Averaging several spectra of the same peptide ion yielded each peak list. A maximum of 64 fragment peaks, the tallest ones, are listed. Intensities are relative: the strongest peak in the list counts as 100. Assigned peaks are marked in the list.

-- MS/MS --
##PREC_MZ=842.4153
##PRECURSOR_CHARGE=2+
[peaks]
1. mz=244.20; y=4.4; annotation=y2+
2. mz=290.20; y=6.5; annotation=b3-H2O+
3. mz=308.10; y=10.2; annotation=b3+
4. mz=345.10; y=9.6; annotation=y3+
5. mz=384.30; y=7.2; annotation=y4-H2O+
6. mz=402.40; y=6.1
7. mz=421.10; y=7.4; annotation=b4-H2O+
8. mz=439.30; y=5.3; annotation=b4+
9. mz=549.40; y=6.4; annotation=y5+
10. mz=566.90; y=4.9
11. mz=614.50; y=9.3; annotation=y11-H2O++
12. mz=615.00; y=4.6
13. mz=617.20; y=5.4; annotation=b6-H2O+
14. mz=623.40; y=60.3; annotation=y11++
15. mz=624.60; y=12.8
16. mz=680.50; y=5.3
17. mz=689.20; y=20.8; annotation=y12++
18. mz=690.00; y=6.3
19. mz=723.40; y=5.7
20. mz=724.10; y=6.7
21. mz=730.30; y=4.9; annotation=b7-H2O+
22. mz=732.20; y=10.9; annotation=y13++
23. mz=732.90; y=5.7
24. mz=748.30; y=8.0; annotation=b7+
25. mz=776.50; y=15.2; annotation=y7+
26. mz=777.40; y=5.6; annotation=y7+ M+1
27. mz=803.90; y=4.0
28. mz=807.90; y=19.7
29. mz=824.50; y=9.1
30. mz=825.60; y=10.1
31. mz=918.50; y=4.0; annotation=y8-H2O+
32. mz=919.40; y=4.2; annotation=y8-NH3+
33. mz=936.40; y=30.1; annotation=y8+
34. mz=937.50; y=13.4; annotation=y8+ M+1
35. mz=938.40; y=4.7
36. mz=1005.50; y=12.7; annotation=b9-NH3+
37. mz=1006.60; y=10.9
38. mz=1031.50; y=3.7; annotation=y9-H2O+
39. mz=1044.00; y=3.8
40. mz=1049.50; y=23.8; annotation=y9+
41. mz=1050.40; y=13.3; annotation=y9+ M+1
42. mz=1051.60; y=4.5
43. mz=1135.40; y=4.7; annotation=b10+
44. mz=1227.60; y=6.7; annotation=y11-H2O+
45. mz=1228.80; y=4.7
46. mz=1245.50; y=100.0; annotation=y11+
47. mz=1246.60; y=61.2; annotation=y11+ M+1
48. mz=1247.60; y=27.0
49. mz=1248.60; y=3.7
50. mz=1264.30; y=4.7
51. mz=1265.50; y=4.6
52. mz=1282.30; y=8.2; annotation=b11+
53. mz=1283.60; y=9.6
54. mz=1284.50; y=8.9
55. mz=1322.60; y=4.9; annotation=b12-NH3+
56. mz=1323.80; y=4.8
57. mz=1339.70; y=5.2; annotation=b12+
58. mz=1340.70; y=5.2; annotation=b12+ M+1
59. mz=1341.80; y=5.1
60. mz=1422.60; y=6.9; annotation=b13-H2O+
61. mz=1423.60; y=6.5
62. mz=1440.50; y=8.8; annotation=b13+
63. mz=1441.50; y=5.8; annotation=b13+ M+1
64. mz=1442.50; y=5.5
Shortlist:
1) GYSMPVLC(cam)NLFGTPK (confident)
PTMs: carbamidomethylation on C8
Molecular formula: C76H118N18O21S2
Explained intensity: 71%
Taxon: Escherichia coli

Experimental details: The origin of the sample is Escherichia coli. Precursor fragmentation: CID. Fragments were measured at unit resolution, so match them within 0.5 m/z.